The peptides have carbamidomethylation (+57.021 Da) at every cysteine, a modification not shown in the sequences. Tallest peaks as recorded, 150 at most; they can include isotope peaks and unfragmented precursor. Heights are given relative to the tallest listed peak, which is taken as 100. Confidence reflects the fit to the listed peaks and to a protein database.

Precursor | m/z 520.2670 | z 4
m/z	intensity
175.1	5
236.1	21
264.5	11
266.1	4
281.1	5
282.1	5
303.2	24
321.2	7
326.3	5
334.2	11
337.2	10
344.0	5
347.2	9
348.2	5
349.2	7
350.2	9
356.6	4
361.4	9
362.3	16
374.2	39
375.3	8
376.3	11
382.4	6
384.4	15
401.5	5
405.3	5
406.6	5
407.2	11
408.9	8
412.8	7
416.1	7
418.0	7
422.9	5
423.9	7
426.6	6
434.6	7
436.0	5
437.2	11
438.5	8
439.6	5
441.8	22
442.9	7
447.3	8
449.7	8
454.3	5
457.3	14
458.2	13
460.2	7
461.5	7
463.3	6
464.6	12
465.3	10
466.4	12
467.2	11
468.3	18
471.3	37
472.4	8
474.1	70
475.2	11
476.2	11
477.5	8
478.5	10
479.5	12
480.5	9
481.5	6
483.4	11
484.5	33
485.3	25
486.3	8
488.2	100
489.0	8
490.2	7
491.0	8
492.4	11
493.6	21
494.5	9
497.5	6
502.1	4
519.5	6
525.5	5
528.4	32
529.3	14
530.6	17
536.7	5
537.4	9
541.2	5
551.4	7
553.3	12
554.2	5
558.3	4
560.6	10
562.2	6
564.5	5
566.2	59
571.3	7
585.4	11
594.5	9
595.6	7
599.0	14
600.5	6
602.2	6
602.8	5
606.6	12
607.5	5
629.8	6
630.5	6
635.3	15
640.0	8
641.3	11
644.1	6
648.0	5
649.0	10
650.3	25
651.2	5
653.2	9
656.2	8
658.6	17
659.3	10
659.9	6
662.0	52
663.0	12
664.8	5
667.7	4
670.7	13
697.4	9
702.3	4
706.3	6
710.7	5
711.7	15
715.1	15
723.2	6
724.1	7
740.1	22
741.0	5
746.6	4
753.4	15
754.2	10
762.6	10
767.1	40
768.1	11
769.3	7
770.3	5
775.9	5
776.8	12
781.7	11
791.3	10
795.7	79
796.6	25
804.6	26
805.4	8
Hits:
1. GHVFGKPEEPSTQRGPAQR 0.99
Modifications: none | Monoisotopic mass: 2077.0453 Da | Matched intensity: 13% | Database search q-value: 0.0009 | Protein: Piwi-like protein 2 (PIWIL2, Q8TC59) | Organism: Homo sapiens
Peaks accounted for:
175.1	y1
303.2	y2
374.2	y3
375.3	y3+i
471.3	y4
472.4	y4+i
528.4	y5
529.3	y5+i
767.1	b14-H2O^2
804.6	b15^2

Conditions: Source organism: Homo sapiens. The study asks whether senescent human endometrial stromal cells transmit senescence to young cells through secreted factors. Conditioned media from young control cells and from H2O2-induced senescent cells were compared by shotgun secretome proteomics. Sample details: strain: endometrial stromal cells from menstrual blood; material: conditioned medium (secretome); treatment: sublethal H2O2 oxidative stress (senescent); time: 7 days after oxidative stress; medium: serum-free DMEM/F12, 16 h conditioning. The protein sample was treated with trypsin for digestion. Data acquired on LTQ Orbitrap Velos. Low-resolution MS/MS; allow 0.5 m/z on fragment masses.